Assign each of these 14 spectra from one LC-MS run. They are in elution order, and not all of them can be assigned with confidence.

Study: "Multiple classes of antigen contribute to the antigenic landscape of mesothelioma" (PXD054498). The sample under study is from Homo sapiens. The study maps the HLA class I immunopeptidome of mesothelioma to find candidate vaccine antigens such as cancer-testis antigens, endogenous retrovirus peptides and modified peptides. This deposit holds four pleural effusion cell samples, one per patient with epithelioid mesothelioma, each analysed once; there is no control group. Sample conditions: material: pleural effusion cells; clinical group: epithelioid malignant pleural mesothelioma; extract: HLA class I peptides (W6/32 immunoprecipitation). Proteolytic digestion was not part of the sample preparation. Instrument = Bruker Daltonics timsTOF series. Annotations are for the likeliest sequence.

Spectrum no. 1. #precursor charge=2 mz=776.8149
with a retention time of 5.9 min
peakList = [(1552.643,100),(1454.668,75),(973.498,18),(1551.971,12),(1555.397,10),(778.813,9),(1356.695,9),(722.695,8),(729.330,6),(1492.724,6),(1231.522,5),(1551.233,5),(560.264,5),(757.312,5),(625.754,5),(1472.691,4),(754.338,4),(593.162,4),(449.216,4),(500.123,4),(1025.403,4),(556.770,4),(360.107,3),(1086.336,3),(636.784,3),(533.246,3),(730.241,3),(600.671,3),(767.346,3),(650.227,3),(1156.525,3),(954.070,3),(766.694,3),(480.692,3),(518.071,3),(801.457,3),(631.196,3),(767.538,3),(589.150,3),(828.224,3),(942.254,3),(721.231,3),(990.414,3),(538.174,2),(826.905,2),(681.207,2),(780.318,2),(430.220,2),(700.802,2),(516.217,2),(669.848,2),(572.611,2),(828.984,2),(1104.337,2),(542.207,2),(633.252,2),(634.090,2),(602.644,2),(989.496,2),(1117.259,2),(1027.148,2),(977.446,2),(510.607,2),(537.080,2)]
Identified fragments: none made
Top hit: no reliable match

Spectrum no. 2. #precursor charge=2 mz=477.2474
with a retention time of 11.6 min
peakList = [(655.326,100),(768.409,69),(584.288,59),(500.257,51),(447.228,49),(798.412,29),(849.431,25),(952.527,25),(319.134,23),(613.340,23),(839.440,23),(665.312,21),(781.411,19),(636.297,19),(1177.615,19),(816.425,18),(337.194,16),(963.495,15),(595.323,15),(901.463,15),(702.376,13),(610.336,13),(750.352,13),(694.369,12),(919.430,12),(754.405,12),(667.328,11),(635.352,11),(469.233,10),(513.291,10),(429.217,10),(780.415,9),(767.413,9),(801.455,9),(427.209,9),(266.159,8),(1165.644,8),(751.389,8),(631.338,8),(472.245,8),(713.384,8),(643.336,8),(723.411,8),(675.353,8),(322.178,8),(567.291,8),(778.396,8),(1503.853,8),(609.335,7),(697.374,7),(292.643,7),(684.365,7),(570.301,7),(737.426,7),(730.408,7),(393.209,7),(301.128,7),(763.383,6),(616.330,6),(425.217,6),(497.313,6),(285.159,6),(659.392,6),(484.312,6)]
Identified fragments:
266.159  int(HK)
292.643  y4^2
301.128  y2-H2O
319.134  y2
322.178  int(LAH)
337.194  int(AHK)
429.217  y3-H2O
447.228  y3
500.257  int(AHKY)
584.288  y4
635.352  b6
655.326  y5
751.389  y6-NH3
768.409  y6
780.415  b7-H2O
798.412  b7
839.440  y7
Top hit: NALAHKYH [0.99]
Modifications: none
Molecular formula: C43H64N14O11
Error: -8.0 ppm
Backbone bonds with an ion: 7 of 7
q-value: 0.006

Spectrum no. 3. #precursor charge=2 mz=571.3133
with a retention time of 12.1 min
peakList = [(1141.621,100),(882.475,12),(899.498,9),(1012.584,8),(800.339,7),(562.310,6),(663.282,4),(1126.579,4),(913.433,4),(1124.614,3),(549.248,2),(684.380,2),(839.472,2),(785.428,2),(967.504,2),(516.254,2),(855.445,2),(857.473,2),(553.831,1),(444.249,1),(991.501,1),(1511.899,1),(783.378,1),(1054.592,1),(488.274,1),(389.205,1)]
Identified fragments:
488.274  y4
562.310  prec-H2O^2
684.380  y6-NH3
783.378  b7
785.428  y7-NH3
882.475  y8-NH3
899.498  y8
967.504  b9
1012.584  y9
1141.621  prec
Top hit: EIPTGREALR [0.98]
Modifications: none
Molecular formula: C48H84N16O16
Error: -11.4 ppm
Backbone bonds with an ion: 5 of 9
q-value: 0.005

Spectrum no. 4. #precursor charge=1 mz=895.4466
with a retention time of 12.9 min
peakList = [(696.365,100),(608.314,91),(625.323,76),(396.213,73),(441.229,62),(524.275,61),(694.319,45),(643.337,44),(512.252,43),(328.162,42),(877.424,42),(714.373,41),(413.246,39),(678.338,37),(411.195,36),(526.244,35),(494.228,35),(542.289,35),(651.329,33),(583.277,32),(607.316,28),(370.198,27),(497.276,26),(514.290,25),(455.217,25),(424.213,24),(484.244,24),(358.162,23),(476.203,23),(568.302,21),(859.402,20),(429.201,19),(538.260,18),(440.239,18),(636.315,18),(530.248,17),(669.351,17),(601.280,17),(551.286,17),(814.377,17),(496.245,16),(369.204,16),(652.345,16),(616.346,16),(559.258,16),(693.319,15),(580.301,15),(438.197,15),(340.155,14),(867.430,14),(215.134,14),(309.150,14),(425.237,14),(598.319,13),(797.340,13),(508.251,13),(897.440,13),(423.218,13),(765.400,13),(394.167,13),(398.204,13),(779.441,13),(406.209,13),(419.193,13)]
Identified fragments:
328.162  int(AGQA)
370.198  b4
413.246  a5
423.218  b5-H2O
424.213  b5-NH3
441.229  b5
455.217  y4
508.251  y5-H2O
514.290  a6
524.275  b6-H2O
526.244  y5
542.289  b6
625.323  b7-H2O
643.337  b7
693.319  y7-H2O
694.319  y7-NH3
696.365  b8-H2O
714.373  b8
877.424  prec-H2O
Top hit: LAGQATTAY [0.95]
Modifications: none
Molecular formula: C39H62N10O14
Error: -6.0 ppm
Backbone bonds with an ion: 5 of 8
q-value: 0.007

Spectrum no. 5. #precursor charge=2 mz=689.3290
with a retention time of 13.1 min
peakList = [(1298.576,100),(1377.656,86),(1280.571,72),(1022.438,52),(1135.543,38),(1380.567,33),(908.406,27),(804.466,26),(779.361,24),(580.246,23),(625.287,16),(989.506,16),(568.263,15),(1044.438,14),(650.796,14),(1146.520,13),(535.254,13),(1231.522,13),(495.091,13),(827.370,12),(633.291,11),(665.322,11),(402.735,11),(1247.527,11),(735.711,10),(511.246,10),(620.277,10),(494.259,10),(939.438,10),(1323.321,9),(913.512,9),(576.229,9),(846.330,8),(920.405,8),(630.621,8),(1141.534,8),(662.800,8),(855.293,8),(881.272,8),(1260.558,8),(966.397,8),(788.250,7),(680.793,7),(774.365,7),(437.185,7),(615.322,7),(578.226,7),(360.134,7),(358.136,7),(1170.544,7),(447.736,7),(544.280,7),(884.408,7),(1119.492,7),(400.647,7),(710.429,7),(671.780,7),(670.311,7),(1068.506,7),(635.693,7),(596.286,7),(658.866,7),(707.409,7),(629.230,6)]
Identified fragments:
358.136  int(NEN)
494.259  y4
568.263  y10^2
665.322  y6
680.793  prec-NH3^2
779.361  y7
884.408  b8
908.406  y8
1022.438  y9
1068.506  b10
1135.543  y10
1231.522  b11
1377.656  prec
Top hit: EIINENGNPSYK [0.95]
Modifications: none
Molecular formula: C59H92N16O22
Error: -10.0 ppm
Backbone bonds with an ion: 8 of 11
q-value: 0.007

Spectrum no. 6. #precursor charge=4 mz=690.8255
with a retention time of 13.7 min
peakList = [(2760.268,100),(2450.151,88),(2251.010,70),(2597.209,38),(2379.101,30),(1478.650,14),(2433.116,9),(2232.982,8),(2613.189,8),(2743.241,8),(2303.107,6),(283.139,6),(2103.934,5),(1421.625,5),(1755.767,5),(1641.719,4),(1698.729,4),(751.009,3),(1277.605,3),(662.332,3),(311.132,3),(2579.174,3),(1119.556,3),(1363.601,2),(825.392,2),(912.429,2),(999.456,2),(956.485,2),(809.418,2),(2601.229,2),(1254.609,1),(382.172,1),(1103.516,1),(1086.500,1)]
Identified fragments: none made
Top hit: unidentified

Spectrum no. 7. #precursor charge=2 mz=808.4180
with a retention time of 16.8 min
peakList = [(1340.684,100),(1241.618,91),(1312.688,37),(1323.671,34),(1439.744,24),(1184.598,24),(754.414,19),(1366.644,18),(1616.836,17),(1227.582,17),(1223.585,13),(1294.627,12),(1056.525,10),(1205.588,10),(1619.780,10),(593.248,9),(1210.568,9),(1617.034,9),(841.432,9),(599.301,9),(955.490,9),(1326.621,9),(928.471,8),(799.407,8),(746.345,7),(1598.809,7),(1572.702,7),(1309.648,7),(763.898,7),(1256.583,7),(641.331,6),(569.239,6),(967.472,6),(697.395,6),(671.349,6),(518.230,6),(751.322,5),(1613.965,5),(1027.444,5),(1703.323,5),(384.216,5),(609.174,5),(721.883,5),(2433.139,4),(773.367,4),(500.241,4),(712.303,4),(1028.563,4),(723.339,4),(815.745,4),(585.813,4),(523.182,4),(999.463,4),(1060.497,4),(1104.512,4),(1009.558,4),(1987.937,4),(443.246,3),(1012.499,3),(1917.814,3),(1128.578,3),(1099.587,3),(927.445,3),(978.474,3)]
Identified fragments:
384.216  int(QGVV)
585.813  y12-H2O^2
641.331  b6
754.414  b7
763.898  b15^2
799.407  prec-H2O^2
841.432  b8
955.490  b9
1056.525  b10
1184.598  b11
1223.585  b12-H2O
1241.618  b12
1312.688  a13
1323.671  b13-NH3
1340.684  b13
1439.744  b14
Top hit: LAENGRLSNTQGVVSA [0.98]
Modifications: none
Molecular formula: C66H114N22O25
Error: -6.9 ppm
Backbone bonds with an ion: 10 of 15
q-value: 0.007

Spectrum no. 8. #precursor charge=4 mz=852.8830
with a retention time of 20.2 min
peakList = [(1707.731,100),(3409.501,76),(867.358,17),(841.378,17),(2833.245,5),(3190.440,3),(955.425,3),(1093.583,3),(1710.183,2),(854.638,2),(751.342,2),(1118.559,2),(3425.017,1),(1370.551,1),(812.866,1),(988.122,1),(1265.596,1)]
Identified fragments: none made
Top hit: no reliable match

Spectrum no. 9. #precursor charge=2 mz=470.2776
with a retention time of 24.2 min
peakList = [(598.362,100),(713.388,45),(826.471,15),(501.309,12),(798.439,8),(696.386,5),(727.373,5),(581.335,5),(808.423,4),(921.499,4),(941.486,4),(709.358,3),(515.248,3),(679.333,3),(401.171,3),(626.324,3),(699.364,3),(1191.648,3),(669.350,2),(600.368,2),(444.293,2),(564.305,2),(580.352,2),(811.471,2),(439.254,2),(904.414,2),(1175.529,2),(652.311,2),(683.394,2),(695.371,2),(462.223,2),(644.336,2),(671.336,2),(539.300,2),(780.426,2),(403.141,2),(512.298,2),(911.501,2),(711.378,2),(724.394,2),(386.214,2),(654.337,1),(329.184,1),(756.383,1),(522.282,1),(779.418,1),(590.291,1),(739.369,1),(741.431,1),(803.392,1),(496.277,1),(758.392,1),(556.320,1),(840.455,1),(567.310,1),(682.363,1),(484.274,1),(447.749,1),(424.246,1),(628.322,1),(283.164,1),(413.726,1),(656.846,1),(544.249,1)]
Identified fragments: none made
Top hit: not identified

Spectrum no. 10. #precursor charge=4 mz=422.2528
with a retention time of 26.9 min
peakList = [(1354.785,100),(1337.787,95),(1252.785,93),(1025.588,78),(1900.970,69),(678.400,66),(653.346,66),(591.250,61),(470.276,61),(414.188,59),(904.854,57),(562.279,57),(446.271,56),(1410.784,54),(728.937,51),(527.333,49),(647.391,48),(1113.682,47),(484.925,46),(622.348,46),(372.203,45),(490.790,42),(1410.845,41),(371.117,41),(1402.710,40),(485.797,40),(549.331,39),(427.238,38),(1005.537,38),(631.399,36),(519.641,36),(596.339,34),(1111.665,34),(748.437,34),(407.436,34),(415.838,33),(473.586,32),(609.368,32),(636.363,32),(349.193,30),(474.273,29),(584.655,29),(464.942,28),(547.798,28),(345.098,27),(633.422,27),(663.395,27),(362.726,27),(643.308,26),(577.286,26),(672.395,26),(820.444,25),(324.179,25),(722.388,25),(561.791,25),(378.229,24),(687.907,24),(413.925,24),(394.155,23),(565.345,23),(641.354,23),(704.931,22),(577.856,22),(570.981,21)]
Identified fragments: none made
Top hit: no reliable match

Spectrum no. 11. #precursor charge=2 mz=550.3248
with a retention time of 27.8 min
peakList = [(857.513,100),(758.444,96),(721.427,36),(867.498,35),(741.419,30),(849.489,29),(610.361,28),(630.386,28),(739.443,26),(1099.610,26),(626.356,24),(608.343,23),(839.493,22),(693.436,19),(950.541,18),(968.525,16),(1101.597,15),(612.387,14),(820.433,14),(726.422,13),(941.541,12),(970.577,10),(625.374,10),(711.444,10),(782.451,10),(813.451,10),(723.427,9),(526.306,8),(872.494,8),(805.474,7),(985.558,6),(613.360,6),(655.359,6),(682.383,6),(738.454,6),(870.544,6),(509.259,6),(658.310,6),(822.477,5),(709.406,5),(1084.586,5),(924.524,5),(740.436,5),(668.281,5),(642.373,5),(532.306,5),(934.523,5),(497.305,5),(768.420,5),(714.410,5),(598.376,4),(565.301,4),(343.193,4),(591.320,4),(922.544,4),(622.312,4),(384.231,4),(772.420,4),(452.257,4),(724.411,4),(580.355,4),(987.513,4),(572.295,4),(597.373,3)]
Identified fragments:
343.193  y3-H2O
384.231  int(VQR)
526.306  int(QRIQ)
608.343  b5-H2O
613.360  y5-NH3
626.356  b5
630.386  y5
711.444  a6
721.427  b6-H2O
739.443  b6
740.436  y6-H2O
741.419  y6-NH3
758.444  y6
839.493  y7-H2O
849.489  b7-H2O
857.513  y7
867.498  b7
950.541  b8-H2O
Top hit: ELVQRIQTL [0.99]
Modifications: none
Molecular formula: C48H86N14O15
Error: -4.2 ppm
Backbone bonds with an ion: 6 of 8
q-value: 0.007

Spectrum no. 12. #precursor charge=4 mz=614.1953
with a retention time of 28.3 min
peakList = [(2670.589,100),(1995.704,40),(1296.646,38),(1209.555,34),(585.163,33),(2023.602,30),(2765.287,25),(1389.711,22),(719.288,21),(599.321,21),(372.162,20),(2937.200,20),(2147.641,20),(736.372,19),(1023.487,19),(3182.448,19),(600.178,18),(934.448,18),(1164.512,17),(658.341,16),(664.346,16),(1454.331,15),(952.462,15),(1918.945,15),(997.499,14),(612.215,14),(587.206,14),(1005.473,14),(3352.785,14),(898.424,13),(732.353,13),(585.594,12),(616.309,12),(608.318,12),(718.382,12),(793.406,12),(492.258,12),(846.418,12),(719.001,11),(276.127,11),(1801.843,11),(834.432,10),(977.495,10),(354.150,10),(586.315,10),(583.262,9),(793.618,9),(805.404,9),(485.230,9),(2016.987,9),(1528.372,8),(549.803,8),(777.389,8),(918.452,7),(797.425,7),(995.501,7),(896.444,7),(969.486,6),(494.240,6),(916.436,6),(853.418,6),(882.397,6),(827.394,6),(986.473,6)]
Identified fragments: none made
Top hit: none found

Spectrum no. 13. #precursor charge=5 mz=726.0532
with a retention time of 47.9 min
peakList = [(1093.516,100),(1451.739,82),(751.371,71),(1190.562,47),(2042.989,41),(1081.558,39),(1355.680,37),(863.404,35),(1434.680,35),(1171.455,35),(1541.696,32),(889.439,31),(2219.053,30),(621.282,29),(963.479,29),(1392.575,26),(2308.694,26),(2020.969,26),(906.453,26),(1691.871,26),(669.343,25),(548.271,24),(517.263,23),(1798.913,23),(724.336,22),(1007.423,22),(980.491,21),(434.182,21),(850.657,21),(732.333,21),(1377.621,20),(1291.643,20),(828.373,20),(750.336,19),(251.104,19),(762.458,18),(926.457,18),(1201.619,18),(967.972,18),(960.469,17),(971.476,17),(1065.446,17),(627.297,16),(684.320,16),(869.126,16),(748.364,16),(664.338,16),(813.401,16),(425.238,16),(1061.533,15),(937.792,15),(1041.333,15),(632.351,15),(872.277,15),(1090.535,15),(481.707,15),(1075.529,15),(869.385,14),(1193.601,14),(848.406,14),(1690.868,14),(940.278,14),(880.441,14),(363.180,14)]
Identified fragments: none made
Top hit: no confident match

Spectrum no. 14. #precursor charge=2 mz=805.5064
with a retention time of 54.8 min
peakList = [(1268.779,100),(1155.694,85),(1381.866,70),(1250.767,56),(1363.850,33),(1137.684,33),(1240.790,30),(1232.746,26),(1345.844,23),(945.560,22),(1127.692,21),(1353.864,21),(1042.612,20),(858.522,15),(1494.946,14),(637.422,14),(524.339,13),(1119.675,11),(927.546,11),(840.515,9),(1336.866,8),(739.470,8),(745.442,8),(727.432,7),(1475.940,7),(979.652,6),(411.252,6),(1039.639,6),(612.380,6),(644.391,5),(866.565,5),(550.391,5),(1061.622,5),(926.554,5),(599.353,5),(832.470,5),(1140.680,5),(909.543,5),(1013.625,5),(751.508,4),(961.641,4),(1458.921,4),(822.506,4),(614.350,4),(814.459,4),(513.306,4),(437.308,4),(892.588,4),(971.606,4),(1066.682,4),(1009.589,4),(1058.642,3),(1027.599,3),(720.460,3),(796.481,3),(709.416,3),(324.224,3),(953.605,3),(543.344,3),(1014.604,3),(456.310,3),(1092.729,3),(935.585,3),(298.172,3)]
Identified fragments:
298.172  int(ISP)
324.224  y3-H2O
411.252  int(ISPL)
437.308  y4-H2O
456.310  b4
543.344  b5
550.391  int(PLLLI)
644.391  b6
727.432  b7-H2O
739.470  b14-NH3^2
745.442  b7
840.515  b8-H2O
858.522  b8
927.546  b9-H2O
945.560  b9
1014.604  a10
1042.612  b10
1127.692  a11
1137.684  b11-H2O
1155.694  b11
1240.790  a12
1250.767  b12-H2O
1268.779  b12
1353.864  a13
1363.850  b13-H2O
1381.866  b13
1494.946  b14
Top hit: IKTISTTISPLLLIP [0.99]
Modifications: none
Molecular formula: C76H136N16O21
Error: -5.2 ppm
Backbone bonds with an ion: 11 of 14
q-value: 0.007